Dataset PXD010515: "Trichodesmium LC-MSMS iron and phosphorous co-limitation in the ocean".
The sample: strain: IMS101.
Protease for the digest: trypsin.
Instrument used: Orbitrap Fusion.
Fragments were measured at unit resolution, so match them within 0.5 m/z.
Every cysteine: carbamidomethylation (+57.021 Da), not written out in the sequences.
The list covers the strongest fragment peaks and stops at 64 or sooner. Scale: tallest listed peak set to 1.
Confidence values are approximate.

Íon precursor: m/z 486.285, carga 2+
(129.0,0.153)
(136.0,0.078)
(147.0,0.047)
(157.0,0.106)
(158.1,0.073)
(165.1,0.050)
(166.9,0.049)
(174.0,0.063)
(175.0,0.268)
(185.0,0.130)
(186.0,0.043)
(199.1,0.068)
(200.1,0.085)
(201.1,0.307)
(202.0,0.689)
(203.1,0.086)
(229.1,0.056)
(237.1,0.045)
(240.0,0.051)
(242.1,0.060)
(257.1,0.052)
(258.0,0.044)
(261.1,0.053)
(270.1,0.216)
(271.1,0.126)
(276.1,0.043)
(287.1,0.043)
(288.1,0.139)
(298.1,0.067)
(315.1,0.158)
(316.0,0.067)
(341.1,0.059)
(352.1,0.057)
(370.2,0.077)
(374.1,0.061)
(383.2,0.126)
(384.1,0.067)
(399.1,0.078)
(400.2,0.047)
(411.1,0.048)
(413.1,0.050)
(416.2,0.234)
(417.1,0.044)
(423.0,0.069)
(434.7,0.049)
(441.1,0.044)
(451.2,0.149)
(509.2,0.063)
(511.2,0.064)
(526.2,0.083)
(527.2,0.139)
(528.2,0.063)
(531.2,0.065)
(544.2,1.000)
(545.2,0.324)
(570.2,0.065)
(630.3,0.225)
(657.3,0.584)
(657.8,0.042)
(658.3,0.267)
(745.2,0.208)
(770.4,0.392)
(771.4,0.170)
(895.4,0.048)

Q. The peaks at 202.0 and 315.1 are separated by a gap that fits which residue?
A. That is a gap of 113.1, so it matches leucine or isoleucine (L/I) (residue mass 113.1).

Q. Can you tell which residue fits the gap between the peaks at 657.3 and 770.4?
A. Gap: 113.1 | Match: leucine or isoleucine (L/I) | Residue mass: 113.1

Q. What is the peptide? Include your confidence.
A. {"SNLIQQIR": 0.99}

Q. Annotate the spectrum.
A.
* 544.2 = y4
* 202.0 = b2
* 657.3 = y5
* 770.4 = y6
* 545.2 = y4 isotope
* 175.0 = y1
* 416.2 = y3
* 270.1 = y2-H2O
* 771.4 = y6 isotope
* 315.1 = b3
* 288.1 = y2
* 527.2 = y4-NH3
* 185.0 = b2-NH3
* 157.0 = y1-H2O
* 399.1 = y3-NH3
* 298.1 = b3-NH3
* 528.2 = y4-NH3 isotope
* 174.0 = a2
* 411.1 = b4-NH3
* 417.1 = y3 isotope
* 287.1 = a3

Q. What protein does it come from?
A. 4-hydroxy-3-methylbut-2-enyl diphosphate reductase (ispH, Q10WA8), residues 37 to 44.

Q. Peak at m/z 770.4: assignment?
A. The signal at m/z 770.4 is annotated y6: the last 6 residues (LIQQIR), charge 1+.